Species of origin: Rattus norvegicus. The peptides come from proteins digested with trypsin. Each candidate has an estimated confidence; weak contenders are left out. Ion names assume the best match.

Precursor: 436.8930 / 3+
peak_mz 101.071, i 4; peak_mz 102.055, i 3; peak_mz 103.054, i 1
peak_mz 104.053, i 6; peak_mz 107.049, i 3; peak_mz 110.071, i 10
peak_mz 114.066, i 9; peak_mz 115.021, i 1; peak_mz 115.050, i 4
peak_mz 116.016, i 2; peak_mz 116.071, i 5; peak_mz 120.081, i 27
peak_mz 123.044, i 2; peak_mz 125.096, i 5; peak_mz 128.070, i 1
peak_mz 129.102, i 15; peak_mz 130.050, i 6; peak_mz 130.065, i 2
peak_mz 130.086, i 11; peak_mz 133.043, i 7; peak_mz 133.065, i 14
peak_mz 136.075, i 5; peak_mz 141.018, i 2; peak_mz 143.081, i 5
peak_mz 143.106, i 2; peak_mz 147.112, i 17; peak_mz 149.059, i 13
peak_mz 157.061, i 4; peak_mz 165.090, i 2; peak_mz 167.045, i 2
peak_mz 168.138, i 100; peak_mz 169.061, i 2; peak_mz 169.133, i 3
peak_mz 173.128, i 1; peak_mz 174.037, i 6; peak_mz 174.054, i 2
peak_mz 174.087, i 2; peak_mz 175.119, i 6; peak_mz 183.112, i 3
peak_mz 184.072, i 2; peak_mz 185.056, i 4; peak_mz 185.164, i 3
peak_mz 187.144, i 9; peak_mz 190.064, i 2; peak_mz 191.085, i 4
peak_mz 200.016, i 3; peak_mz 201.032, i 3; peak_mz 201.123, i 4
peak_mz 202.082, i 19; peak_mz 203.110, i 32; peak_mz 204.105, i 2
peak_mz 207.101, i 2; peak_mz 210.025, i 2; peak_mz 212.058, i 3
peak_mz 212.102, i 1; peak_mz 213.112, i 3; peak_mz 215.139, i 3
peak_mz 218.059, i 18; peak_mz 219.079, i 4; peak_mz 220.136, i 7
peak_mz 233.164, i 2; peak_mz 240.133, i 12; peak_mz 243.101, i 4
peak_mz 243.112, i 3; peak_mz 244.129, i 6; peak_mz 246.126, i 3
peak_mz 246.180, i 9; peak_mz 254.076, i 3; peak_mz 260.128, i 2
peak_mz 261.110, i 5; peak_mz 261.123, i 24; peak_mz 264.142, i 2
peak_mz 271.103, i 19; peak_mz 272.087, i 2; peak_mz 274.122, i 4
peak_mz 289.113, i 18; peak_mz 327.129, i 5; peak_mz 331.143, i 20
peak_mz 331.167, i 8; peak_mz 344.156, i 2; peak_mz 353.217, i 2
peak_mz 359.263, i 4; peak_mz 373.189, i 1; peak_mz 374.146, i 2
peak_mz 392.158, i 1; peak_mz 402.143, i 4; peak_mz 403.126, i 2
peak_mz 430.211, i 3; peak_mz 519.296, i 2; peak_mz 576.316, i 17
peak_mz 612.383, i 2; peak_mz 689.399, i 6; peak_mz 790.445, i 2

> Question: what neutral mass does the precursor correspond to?
Applying (m/z − 1.00728) × 3 yields 1307.657 Da.

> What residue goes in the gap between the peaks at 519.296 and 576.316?
The interval measures 57.020 and matches glycine (G), residue mass 57.021.

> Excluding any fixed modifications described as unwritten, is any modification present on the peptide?
Yes, list carbamidomethylation on C9.

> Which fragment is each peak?
y1 +K: 147.112
y2 +V: 246.180
y3 +L: 359.263
y4 +C[+57.0215]: 519.296
y5 +G: 576.316
y6 +L: 689.399
y7 +T: 790.445
b2 +SN: 202.082
b3 +S: 289.113
y1-H2O: 129.102
y1-NH3: 130.086
b2-H2O: 184.072
b2-NH3: 185.056
b3-H2O: 271.103
b3-NH3: 272.087
b4-H2O: 402.143
b4-NH3: 403.126
a2: 174.087
internal LGC[+57.0215]: 331.143
internal C[+57.0215]LV: 373.189
internal GC[+57.0215]LV: 430.211
M immonium: 104.053
C(cam) immonium: 133.043

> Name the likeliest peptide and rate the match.
  SNSMVTLGC[+57.0215]LVK [confident, 99%]

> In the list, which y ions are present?
y1, y2, y3, y4, y5, y6 and y7.